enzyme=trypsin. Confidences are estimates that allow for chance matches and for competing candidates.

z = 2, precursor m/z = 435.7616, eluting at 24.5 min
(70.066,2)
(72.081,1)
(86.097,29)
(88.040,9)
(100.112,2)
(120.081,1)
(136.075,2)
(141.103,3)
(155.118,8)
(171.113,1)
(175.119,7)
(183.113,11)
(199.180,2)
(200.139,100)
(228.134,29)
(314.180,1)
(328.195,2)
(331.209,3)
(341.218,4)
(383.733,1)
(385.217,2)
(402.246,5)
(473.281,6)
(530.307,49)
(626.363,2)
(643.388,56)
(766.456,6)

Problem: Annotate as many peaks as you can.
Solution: imm. V at 72.081; imm. L/I at 86.097; int IG at 171.113; y1 at 175.119; a2 at 200.139; b2 at 228.134; y3-NH3 at 314.180; y3 at 331.209; b3 at 341.218; y4-NH3 at 385.217; y4 at 402.246; y5 at 473.281; y6 at 530.307; y7-NH3 at 626.363; y7 at 643.388

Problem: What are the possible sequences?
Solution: NIIGAAGVR (0.99)

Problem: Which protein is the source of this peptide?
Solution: Thiamine phosphate synthase/TenI domain-containing protein (SMACR_02265, A0A8S8ZJF8), residues 147 to 155.

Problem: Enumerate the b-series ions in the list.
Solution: b2 and b3.

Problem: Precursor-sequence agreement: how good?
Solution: Theoretical m/z 435.7614; mass error +0.4 ppm.

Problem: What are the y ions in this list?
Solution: y1, y3, y4, y5, y6 and y7.